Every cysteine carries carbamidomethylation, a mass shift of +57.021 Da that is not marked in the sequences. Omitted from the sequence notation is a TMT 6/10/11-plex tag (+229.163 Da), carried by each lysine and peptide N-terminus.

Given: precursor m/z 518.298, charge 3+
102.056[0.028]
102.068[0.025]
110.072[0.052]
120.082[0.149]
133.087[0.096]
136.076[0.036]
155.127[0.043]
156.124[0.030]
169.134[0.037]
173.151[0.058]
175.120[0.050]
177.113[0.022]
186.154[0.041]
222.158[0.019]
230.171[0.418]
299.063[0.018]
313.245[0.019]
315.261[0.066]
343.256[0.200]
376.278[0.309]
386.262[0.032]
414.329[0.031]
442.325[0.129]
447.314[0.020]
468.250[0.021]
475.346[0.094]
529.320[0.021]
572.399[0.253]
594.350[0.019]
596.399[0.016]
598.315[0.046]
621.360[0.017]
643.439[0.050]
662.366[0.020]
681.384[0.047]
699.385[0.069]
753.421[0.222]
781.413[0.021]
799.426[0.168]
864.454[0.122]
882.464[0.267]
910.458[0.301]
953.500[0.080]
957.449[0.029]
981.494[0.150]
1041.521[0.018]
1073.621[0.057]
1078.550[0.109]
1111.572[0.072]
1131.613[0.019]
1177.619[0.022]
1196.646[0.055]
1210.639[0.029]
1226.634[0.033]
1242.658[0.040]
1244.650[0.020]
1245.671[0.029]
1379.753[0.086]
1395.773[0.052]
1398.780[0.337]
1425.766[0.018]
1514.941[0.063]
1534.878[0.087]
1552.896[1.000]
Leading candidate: LVPGFEAPVK, carrying a calcium ion in place of two protons (+37.947 Da) at an undetermined site
ID confidence: probable, 90%
From protein: Glutamine synthetase (glnA1, Q0K990); Residues: 325-334; Protein's organism: Cupriavidus necator; Observed mass: 1551.872 Da
Assignments: 1552.896 (precursor) | 230.171 (tag ion) | 376.278 (y1) | 910.458 (b6) | 882.464 (a6) | 572.399 (y3) | 343.256 (b1) | 981.494 (b7) | 120.082 (immonium F) | 442.325 (b2) | 1078.550 (b8) | 475.346 (y2) | 953.500 (a7) | 1111.572 (y8) | 315.261 (a1) | 643.439 (y4) | 414.329 (a2) | 1210.639 (y9) | 1177.619 (b9) | 596.399 (b4)

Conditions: Species sampled: Cupriavidus necator H16. Experimental condition: strain: H16; material: cells. Protein digestion was performed with trypsin. Instrument used: Q Exactive. The software merged each recognised isotope cluster into one peak at charge 1.